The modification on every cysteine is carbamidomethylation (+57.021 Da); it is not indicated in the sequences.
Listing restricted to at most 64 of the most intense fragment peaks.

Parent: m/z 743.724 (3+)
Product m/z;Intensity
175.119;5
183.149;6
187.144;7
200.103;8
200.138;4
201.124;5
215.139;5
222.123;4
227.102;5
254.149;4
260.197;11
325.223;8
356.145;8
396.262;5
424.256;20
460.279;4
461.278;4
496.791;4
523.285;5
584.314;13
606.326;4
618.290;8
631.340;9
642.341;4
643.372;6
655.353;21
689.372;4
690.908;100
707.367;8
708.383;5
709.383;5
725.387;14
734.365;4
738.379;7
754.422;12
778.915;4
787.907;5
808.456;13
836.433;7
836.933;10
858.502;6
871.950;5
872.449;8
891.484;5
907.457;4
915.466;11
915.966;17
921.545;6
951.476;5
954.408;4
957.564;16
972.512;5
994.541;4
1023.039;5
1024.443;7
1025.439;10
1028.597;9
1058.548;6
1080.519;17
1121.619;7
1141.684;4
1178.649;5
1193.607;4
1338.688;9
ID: DLSYRLVFLACHVAPTNPR, 0.90
Modified residues: only the fixed ones
Cleavages seen: 8 of 18
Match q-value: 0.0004
Protein: DNA replication licensing factor MCM6 (Mcm6, P97311)
Location: 291-309
Labelled peaks:
175.12: y1
201.12: a2
584.31: y5
618.29: b5-NH3
655.35: y6
738.38: b12^2
754.42: y7
778.92: b13-H2O^2
787.91: b13^2
871.95: b15^2
872.45: b15^2 isotope
891.48: y8
994.54: b8
1178.65: b10
1338.69: b11

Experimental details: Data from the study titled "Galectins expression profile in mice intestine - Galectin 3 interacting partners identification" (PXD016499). Organism of origin: Mus musculus. Recorded for this sample: strain: C57BL/6; material: jejunum enterocytes. The digestion used trypsin. Peptide fragmentation: HCD.